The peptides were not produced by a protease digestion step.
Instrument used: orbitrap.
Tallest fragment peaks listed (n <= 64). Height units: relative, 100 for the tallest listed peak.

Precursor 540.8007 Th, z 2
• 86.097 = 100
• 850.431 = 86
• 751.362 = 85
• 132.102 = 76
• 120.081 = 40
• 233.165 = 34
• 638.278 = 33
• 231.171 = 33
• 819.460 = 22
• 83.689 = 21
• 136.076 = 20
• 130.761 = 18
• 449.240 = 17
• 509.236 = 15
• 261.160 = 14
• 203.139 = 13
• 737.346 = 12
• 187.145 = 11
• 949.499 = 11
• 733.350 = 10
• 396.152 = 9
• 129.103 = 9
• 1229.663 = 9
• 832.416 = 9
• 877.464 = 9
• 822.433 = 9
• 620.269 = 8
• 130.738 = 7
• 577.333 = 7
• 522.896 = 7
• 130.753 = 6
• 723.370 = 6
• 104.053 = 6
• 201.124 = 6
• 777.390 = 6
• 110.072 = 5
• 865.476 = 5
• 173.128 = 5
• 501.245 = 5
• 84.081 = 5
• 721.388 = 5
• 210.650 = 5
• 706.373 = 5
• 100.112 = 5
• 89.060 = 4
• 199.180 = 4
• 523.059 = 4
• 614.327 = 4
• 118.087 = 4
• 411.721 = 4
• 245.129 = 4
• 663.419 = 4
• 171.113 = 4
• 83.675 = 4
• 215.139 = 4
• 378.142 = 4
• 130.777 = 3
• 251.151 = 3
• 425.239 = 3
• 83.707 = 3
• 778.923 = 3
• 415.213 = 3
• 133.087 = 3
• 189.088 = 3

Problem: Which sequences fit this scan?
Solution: EEHIELVVL
Estimated probability: 99%

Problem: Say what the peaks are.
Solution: 132.10 y1 +L, 231.17 y2 +V, 396.15 b3 +EEH, 509.24 b4 +I, 638.28 b5 +E, 751.36 b6 +L, 850.43 b7 +V, 949.50 b8 +V, 378.14 b3-18, 620.27 b5-18, 733.35 b6-18, 832.42 b7-18, 723.37 a6, 822.43 a7, 251.15 internal HI, 86.10 L/I immonium, 110.07 H immonium

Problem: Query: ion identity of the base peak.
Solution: It is L/I immonium at m/z 86.097: the immonium ion of leucine or isoleucine.

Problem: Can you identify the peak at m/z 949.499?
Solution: The peak at m/z 949.499 comes from b8, that is, the first 8 residues (EEHIELVV), charge 1+.